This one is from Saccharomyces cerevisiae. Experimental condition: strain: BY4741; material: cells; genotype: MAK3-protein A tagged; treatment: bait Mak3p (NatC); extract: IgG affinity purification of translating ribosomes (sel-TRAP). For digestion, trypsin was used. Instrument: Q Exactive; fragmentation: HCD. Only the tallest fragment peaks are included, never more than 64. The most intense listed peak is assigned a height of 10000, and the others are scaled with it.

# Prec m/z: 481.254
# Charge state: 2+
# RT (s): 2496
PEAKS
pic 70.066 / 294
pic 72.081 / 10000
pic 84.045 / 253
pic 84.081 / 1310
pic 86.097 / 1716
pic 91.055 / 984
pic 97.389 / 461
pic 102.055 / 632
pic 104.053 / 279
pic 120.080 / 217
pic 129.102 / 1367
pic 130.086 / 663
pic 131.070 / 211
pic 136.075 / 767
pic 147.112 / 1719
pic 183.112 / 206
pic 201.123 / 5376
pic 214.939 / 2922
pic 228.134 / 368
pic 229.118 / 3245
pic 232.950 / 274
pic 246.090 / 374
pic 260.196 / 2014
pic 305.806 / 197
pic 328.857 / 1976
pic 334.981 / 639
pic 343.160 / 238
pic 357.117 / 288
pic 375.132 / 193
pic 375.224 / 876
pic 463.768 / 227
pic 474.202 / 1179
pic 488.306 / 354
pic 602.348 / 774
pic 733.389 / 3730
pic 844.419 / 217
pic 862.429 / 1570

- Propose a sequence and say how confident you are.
  VEMNLDLK, 0.99

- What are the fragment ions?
  72.081: immonium V
201.123: a2
733.389: y6
229.118: b2
260.196: y2
147.112: y1
86.097: immonium L/I
862.429: y7
129.102: y1-H2O
84.081: immonium K-NH3
474.202: b4
375.224: y3
602.348: y5
130.086: y1-NH3
102.055: immonium E
246.090: int(MN)
228.134: int(NL)
488.306: y4
104.053: immonium M
84.045: immonium E-H2O
343.160: int(NLD)
844.419: y7-H2O
375.132: int(EMN)